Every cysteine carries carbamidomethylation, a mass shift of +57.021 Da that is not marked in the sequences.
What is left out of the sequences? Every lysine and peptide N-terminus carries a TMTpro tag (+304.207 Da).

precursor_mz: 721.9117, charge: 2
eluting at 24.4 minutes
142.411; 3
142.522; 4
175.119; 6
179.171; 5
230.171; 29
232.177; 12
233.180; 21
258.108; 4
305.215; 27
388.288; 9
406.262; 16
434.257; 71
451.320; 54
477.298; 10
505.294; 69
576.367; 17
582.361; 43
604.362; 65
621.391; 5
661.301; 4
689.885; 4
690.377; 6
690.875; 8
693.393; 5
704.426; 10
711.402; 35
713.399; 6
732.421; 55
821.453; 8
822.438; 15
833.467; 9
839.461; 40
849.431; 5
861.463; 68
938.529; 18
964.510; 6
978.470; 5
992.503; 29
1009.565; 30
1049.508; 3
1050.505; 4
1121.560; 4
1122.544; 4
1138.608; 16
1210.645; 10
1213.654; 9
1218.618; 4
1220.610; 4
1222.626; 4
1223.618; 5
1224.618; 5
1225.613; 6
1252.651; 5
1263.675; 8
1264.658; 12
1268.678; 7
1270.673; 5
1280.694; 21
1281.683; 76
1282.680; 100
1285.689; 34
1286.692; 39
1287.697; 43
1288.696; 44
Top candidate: EAVQEMK
Conf.: 0.99
Other contenders: none
Monoisotopic mass: 1441.8096 Da | Share of listed intensity explained: 54% | Backbone bonds with an ion: 6 of 6 | Protein: Syntaxin-10 (STX10, O60499) | Precursor neutral mass: 1441.809 Da | Order not shown by the fragments: none
Peak assignments: b1 434.257, b2 505.294, b5 861.463, b3 604.362, b4 732.421, y1 451.320, y2 582.361, y4 839.461, y3 711.402, y6 1009.565, b6 992.503, cleaved tag 305.215, y5 938.529, a3 576.367, a1 406.262, y4-NH3 822.438, a4 704.426, a2 477.298, a5 833.467, y4-H2O 821.453, precursor-NH3^2 713.399, a6 964.510, y3-H2O 693.393, QE internal 258.108

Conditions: Source species: Homo sapiens. The proteins had been digested by trypsin. Fragmented by HCD.